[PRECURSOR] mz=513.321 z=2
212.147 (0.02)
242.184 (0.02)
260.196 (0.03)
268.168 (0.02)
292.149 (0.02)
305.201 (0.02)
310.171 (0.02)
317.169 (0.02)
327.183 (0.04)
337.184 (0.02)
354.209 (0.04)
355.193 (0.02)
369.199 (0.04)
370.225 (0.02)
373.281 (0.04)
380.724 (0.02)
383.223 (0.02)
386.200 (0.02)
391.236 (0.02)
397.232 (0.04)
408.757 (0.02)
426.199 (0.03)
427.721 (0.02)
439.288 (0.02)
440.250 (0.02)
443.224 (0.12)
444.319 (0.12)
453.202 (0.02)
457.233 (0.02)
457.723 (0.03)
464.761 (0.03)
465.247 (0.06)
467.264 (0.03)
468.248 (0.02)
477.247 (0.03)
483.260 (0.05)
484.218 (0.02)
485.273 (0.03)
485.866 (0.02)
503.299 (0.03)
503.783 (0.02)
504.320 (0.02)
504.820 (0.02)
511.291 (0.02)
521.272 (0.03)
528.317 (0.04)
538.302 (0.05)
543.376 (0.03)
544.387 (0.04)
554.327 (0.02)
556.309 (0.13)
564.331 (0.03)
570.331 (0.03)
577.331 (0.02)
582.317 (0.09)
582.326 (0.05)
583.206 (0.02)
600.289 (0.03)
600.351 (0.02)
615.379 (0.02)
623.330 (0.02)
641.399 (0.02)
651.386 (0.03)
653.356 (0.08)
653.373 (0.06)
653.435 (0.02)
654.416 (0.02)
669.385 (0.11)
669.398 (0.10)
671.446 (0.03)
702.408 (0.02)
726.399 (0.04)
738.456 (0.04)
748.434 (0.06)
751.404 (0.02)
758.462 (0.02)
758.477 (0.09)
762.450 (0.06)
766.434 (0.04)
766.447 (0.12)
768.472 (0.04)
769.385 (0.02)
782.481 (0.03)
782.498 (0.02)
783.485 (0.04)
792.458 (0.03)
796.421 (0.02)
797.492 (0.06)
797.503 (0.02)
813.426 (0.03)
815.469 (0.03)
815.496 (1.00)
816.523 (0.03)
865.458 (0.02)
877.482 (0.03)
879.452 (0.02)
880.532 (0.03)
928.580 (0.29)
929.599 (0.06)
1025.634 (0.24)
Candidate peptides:
1. PIGSQVALLK, probability 99%
Modified residues: none | Calculated monoisotopic mass: 1024.6281 Da | Explained intensity: 49% | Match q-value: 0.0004 | Neutral mass: 1024.627 Da | Specificity: one end was not made by the enzyme | Order not fixed by the main ion series: L9-K10
Fragment assignments: 260.196 = y2; 268.168 = b3; 337.184 = b4-H2O; 355.193 = b4; 373.281 = y3; 444.319 = y4; 465.247 = b5-H2O; 483.260 = b5; 504.320 = precursor-H2O++; 554.327 = a6; 582.326 = b6; 653.356 = b7; 654.416 = y6-NH3; 671.446 = y6; 738.456 = a8; 748.434 = b8-H2O; 758.477 = y7; 766.447 = b8; 797.492 = y8-H2O; 815.496 = y8; 928.580 = y9; 1025.634 = precursor

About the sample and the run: Taxonomy: Chryseobacterium nematophagum. Experimental condition: material: culture supernatant (secreted proteins); genotype: wild type; time: overnight culture; extract: TCA precipitation. The protease used was trypsin. Instrument of acquisition: timsTOF HT.